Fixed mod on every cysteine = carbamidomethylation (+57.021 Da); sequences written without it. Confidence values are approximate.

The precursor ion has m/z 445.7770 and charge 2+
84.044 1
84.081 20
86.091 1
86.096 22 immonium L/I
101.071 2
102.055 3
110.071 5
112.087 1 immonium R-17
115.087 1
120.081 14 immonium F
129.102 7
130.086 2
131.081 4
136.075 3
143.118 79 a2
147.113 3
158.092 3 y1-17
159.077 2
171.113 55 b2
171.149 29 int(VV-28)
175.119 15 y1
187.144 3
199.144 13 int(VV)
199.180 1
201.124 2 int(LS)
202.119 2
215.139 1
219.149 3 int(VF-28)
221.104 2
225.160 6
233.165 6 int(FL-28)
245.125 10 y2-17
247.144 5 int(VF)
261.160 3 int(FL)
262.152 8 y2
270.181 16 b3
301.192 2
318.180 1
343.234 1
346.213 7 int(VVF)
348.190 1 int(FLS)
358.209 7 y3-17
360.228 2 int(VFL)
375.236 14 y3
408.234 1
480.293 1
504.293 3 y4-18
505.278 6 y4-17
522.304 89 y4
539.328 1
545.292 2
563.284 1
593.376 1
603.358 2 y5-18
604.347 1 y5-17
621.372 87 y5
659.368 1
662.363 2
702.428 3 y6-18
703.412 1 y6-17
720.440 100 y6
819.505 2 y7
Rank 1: AVVVFLSR, 99%
Modifications: none
Formula: C42H71N11O10
Calculated mass: 889.5385 Da
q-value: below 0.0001
Protein match: Transcription factor/nuclear export subunit 2 (TGME49_270930, S8F4P7)
Residues: 2191-2198
Taxon: Toxoplasma gondii
Observed mass: 889.539 Da
Order taken from the database: none

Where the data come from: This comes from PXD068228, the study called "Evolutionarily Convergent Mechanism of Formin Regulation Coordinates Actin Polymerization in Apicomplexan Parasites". Taxon: Toxoplasma gondii ME49. Conditions of this sample: strain: ME49; extract: in-gel tryptic digest. Cleavage enzyme: trypsin. Data acquired on Orbitrap Eclipse.